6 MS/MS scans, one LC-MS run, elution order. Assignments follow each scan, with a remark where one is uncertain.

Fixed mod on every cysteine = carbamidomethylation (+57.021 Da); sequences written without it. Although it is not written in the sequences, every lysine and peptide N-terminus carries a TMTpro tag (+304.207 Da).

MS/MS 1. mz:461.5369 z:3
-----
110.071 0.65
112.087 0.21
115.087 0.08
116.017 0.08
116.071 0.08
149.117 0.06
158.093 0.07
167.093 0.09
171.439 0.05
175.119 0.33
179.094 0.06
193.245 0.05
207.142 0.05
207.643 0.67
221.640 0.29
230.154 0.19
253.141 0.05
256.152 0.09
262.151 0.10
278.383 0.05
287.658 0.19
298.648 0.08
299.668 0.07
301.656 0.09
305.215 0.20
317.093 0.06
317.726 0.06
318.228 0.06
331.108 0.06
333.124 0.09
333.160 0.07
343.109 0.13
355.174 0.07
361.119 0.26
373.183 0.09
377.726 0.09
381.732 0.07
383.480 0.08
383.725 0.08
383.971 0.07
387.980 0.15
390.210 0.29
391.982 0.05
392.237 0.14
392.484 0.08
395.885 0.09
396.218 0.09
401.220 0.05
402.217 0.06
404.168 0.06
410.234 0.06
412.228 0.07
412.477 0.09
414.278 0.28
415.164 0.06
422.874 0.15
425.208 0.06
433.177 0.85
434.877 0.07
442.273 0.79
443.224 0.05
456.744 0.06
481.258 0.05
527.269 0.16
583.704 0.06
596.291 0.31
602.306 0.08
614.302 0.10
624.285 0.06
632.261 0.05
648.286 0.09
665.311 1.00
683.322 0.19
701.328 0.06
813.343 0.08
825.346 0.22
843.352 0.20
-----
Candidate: HCSS[Phospho]HQSR (75%) or HCS[Phospho]SHQSR (20%)
The doubt is over which residue is modified.
Source protein: Dual specificity protein kinase CLK4 (CLK4, Q9HAZ1)
Taxon: Homo sapiens
Identified fragments, assuming the first: 175.119 (y1), 262.151 (y2), 390.210 (y3), 527.269 (y4), 442.273 (b1), 221.640 (b1^2), 602.306 (b2), 301.656 (b2^2), 158.093 (y1-NH3), 373.183 (y3-NH3), 596.291 (y5-H3PO4), 298.648 (y5-H3PO4^2), 683.322 (y6-H3PO4), 843.352 (y7-H3PO4), 414.278 (a1), 110.071 (Imm-H), 112.087 (Imm-R-NH3), 305.215 (intact tag)

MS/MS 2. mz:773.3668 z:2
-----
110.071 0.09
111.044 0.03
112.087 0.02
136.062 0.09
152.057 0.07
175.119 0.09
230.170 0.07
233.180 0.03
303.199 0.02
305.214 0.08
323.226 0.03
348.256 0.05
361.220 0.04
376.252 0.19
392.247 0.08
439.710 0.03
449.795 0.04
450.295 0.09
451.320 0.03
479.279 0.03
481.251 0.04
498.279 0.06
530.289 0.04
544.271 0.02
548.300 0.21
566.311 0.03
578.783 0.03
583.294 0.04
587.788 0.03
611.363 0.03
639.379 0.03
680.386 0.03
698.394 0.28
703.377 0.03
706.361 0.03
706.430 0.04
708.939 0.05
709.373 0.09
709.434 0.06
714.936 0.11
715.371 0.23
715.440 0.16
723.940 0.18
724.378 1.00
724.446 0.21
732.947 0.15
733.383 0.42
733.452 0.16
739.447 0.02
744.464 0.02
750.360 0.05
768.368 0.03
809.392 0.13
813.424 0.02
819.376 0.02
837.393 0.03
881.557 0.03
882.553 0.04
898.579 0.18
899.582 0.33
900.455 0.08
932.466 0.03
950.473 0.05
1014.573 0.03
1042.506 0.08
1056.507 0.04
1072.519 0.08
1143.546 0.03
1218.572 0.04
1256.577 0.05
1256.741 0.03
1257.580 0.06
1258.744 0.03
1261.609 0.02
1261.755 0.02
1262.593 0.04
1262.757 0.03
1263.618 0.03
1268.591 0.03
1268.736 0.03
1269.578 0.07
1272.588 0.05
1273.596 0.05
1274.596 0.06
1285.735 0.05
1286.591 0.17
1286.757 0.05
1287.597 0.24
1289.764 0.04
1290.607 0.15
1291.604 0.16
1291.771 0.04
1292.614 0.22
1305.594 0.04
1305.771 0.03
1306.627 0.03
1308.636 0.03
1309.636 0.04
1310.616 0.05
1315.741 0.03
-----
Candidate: SSS[Phospho]SDSIHSVR (65%) or SSSS[Phospho]DSIHSVR (30%)
The doubt is over which residue is modified.
Source protein: Protein phosphatase Slingshot homolog 1 (SSH1, Q8WYL5)
Taxon: Homo sapiens
Identified fragments, assuming the first: 175.119 (y1), 361.220 (y3), 498.279 (y4), 611.363 (y5), 698.394 (y6), 813.424 (y7), 900.455 (y8), 392.247 (b1), 479.279 (b2), 481.251 (y4-NH3), 680.386 (y6-H2O), 1056.507 (y10-H3PO4), 548.300 (b3-H3PO4), 750.360 (b5-H3PO4), 837.393 (b6-H3PO4), 950.473 (b7-H3PO4), 544.271 (b8-H3PO4^2), 587.788 (b9-H3PO4^2), 724.378 (p-H3PO4^2), 110.071 (Imm-H), 112.087 (Imm-R-NH3), 305.214 (intact tag)

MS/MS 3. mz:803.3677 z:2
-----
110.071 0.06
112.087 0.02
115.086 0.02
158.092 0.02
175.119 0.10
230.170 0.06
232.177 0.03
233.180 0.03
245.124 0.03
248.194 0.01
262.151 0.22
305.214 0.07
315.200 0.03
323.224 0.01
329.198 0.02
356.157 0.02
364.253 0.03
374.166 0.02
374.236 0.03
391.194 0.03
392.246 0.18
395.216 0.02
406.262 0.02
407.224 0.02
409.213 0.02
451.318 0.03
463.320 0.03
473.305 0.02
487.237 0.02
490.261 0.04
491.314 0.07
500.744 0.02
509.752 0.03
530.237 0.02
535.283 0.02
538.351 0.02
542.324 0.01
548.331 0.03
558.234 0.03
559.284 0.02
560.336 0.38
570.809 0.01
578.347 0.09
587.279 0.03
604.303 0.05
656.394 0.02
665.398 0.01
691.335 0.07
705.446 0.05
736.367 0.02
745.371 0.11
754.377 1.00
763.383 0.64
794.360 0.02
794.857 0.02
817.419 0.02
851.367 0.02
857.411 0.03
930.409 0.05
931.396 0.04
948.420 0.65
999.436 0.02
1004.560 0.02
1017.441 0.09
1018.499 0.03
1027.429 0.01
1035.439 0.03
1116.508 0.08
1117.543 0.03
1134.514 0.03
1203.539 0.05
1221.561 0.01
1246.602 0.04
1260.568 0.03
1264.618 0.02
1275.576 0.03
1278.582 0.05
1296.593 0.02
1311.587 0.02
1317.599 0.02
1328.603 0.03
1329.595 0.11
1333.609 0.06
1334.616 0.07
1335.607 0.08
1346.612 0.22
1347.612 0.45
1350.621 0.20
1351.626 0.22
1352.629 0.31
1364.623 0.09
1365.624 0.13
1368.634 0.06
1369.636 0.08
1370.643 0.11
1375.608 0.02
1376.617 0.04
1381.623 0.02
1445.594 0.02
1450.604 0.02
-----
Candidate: SVS[Phospho]PCSNVESR (99%)
Backbone bonds with an ion: 10 of 10
Source protein: Serine/arginine repetitive matrix protein 2 (SRRM2, Q9UQ35)
Taxon: Homo sapiens
Residues whose order the peaks leave open: none
Identified fragments: 175.119 (y1), 262.151 (y2), 391.194 (y3), 490.261 (y4), 604.303 (y5), 691.335 (y6), 851.367 (y7), 948.420 (y8), 392.246 (b1), 491.314 (b2), 158.092 (y1-NH3), 245.124 (y2-NH3), 374.166 (y3-NH3), 587.279 (y5-NH3), 930.409 (y8-H2O), 931.396 (y8-NH3), 1017.441 (y9-H3PO4), 1116.508 (y10-H3PO4), 473.305 (b2-H2O), 560.336 (b3-H3PO4), 817.419 (b5-H3PO4), 1018.499 (b7-H3PO4), 1246.602 (b9-H3PO4), 364.253 (a1), 463.320 (a2), 754.377 (p-H3PO4^2), 794.360 (p-H2O^2), 794.857 (p-NH3^2), 558.234 (int(PCSNV)), 112.087 (Imm-R-NH3), 305.214 (intact tag)

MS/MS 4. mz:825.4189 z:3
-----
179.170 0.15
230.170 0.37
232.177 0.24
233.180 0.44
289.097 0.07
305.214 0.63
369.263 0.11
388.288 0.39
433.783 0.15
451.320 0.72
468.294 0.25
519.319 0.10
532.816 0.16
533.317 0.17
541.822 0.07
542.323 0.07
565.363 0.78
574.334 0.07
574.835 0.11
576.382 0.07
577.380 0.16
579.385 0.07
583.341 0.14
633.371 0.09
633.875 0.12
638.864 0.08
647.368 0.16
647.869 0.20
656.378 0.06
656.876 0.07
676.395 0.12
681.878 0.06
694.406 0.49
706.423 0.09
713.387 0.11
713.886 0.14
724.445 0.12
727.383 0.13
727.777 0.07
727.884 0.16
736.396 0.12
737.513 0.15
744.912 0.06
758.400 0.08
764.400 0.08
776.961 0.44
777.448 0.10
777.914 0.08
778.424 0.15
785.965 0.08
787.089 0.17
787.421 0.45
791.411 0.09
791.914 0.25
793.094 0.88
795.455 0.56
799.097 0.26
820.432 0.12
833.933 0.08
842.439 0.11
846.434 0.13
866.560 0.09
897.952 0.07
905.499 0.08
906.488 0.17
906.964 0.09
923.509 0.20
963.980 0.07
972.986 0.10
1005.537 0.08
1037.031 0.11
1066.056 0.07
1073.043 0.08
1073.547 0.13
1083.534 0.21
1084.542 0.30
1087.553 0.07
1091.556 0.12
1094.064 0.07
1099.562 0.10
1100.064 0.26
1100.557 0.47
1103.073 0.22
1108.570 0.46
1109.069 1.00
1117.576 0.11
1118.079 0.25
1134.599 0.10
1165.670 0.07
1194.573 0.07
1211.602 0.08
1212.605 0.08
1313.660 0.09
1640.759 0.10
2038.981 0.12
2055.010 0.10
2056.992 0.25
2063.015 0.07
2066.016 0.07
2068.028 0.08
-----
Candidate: KES[Phospho]ETQCQTENK (98%)
Backbone bonds with an ion: 9 of 11
Source protein: Eukaryotic translation initiation factor 2-alpha kinase 3 (EIF2AK3, Q9NZJ5)
Taxon: Homo sapiens
Residues whose order the peaks leave open: S3-T5
Identified fragments: 451.320 (y1), 565.363 (y2), 694.406 (y3), 795.455 (y4), 923.509 (y5), 1083.534 (y6), 1211.602 (y7), 737.513 (b1), 369.263 (b1^2), 866.560 (b2), 433.783 (b2^2), 676.395 (y3-H2O), 777.448 (y4-H2O), 778.424 (y4-NH3), 905.499 (y5-H2O), 906.488 (y5-NH3), 1194.573 (y7-NH3), 468.294 (b3-H3PO4^2), 532.816 (b4-H3PO4^2), 1165.670 (b5-H3PO4), 583.341 (b5-H3PO4^2), 647.368 (b6-H3PO4^2), 727.383 (b7-H3PO4^2), 791.411 (b8-H3PO4^2), 305.214 (intact tag), 533.317 (b4-H3PO4^2 isotope), 647.869 (b6-H3PO4^2 isotope), 727.884 (b7-H3PO4^2 isotope), 1212.605 (y7 isotope)

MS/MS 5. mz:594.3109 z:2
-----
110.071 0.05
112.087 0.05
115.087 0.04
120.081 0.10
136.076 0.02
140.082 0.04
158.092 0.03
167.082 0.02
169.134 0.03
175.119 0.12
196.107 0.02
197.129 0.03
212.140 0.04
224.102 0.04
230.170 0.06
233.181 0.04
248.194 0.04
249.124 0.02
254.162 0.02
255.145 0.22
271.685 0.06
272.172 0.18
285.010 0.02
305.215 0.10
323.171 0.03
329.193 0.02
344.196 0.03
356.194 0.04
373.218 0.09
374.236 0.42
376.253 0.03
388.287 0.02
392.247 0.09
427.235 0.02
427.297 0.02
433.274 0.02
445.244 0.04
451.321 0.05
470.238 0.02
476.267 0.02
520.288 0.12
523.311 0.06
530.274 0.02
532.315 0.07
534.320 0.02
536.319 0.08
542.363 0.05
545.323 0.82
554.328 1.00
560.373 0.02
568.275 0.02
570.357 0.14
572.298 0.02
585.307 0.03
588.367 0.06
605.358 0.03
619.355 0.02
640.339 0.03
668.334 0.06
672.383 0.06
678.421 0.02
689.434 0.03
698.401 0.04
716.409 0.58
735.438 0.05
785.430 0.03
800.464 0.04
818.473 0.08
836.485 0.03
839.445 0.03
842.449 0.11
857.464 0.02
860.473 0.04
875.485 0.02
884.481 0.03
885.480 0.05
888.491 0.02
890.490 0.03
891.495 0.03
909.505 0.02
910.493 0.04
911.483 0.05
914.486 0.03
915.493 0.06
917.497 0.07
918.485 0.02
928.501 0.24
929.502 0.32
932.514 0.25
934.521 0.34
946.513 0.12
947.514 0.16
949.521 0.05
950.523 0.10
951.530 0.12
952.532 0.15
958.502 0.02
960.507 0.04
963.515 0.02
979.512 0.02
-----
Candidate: S[Phospho]PVFTPR (99%)
Backbone bonds with an ion: 6 of 6
Source protein: Isoform 3 of Guanine nucleotide exchange factor VAV2 (VAV2, P52735-3)
Taxon: Homo sapiens
Residues whose order the peaks leave open: none
Identified fragments: 175.119 (y1), 272.172 (y2), 373.218 (y3), 520.288 (y4), 619.355 (y5), 716.409 (y6), 668.334 (b3), 158.092 (y1-NH3), 254.162 (y2-H2O), 255.145 (y2-NH3), 356.194 (y3-NH3), 698.401 (y6-H2O), 570.357 (b3-H3PO4), 818.473 (b5-H3PO4), 640.339 (a3), 545.323 (p-H3PO4^2), 585.307 (p-H2O^2), 344.196 (int(PVF)), 445.244 (int(PVFT)), 112.087 (Imm-R-NH3), 120.081 (Imm-F), 305.215 (intact tag)

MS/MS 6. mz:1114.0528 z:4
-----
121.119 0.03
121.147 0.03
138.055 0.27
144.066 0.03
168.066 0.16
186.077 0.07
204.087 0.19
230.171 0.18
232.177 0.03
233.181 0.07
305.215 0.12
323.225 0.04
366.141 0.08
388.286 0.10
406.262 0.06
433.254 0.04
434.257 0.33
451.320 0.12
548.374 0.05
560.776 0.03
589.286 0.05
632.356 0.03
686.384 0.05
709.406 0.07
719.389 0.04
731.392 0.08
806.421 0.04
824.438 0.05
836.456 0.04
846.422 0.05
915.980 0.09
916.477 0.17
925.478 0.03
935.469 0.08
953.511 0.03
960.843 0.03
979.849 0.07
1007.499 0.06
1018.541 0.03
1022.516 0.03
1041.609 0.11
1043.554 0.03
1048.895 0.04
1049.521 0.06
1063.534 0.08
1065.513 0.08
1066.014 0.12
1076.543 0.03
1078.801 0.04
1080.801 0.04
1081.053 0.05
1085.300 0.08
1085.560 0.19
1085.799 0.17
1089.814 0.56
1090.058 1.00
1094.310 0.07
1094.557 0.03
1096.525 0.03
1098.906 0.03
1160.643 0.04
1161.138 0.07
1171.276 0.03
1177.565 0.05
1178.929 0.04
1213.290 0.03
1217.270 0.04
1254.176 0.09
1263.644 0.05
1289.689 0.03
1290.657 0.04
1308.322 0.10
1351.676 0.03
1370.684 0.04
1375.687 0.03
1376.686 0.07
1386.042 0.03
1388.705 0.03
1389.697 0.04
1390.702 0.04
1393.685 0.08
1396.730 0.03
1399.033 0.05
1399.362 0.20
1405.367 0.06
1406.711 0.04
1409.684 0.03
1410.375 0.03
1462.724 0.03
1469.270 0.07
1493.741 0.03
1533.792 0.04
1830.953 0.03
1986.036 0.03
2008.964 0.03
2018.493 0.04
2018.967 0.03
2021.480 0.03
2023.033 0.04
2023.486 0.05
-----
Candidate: EPTSSEQGGLEGSGSAAGEGKPALSEEERQEQT[Phospho]K (60%) or EPTSSEQGGLEGSGSAAGEGKPALS[Phospho]EEERQEQTK (30%)
The doubt is over which residue is modified.
Source protein: UBX domain-containing protein 1 (UBXN1, Q04323)
Taxon: Homo sapiens
Identified fragments, assuming the first: 451.320 (y1), 434.257 (b1), 632.356 (b3), 719.389 (b4), 806.421 (b5), 935.469 (b6), 1177.565 (b9), 1290.657 (b10), 1830.953 (y13-H3PO4), 915.980 (y13-H3PO4^2), 1160.643 (y15-H3PO4^2), 1396.730 (y21-H3PO4^2), 406.262 (a1), 305.215 (intact tag), 916.477 (y13-H3PO4^2 isotope), 1161.138 (y15-H3PO4^2 isotope)

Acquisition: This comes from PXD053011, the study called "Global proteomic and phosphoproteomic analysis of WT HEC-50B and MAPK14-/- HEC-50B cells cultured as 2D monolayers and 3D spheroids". Sample origin: Homo sapiens. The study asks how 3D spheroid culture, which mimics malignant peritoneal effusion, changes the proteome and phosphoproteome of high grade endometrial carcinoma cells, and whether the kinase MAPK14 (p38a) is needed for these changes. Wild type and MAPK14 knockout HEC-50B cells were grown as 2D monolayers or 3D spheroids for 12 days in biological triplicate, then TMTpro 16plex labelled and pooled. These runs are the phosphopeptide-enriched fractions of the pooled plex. Sample details: strain: HEC-50B; material: cells; time: 12 days culture; extract: phosphopeptides (Fe-NTA enrichment); mixed conditions: wild type and MAPK14 knockout, 2D monolayer and 3D spheroid; fraction: 4. Peptides were produced with trypsin as the protease. Instrument: Orbitrap Exploris 480 (fragmentation by HCD).